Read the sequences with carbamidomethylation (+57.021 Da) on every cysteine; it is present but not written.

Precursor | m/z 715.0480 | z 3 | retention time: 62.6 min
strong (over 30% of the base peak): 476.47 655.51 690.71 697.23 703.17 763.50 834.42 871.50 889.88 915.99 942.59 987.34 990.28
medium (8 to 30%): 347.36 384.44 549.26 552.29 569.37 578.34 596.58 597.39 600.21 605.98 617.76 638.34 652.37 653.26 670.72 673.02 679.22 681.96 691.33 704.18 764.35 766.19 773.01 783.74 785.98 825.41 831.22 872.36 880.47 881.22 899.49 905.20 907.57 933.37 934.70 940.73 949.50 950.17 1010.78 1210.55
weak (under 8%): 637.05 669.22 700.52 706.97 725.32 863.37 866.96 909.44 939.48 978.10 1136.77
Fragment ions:
- 347.36: y3 +TVK
- 476.47: y4 +E
- 763.50: y6 +WT
- 834.42: y7 +A
- 933.37: y8 +V
- 880.47: y16++
- 915.99: y17++ +A
- 987.34: y19++ +AA
- 384.44: b5
- 600.21: b7 +DT
- 697.23: b8 +P
- 939.48: b10 +EI
- 1010.78: b11 +A
- 549.26: b12++ +S
- 1210.55: b13 +L
- 605.98: b13++
- 655.51: b14++ +V
- 690.71: b15++ +A
- 949.50: b19++
- 978.10: y19-H2O++
- 681.96: b15-H2O++
- 940.73: b19-H2O++
- 990.28: b20-H2O++
- 764.35: y6 M+1
Leading candidate: GLAAADTPEIASLVAWTETVK, 0.99
Molecular formula: C96H155N23O32 | Explained intensity: 56% | Bond coverage: 14 of 20 | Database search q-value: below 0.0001 | Observed mass: 2142.122 Da | Order not shown by the fragments: G1-L2, D6-T7, E9-I10, W16-T17, V20-K21

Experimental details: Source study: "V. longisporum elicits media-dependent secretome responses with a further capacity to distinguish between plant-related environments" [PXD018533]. The material is from Verticillium longisporum. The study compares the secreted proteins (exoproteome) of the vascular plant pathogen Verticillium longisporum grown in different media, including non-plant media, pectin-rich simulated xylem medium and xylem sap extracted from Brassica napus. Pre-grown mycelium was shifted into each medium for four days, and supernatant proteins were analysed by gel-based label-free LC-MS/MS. Digestion was done with trypsin. Acquired on LTQ Orbitrap Velos with CID. Expect fragment mass errors of up to 0.5 m/z.